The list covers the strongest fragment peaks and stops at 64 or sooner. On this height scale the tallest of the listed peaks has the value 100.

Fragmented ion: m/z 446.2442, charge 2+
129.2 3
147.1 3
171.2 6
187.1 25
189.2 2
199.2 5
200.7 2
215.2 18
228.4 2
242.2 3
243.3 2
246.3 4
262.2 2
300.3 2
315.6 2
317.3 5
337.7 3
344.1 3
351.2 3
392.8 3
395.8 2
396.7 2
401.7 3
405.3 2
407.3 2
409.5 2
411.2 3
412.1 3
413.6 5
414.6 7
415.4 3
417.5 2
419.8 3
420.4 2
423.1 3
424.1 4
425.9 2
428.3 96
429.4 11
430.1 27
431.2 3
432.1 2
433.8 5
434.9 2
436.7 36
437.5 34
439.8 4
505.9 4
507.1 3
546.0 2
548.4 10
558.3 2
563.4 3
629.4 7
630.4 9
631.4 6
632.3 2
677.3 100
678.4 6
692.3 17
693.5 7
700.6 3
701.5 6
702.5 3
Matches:
#1 TLEQTTAK [90%]
Elemental formula: C37H66N10O15
Calculated mass: 890.4709 Da
Marked peaks:
- 129.2: y1-H2O
- 147.1: y1
- 187.1: a2
- 215.2: b2
- 344.1: b3
- 548.4: y5
- 677.3: y6
- 678.4: y6 isotope

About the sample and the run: The study covers Bathymodiolus thermophilus and Bathymodiolus azoricus. Recorded for this sample: material: gill tissue. Digested with trypsin. Fragment m/z values are accurate only to about 0.5.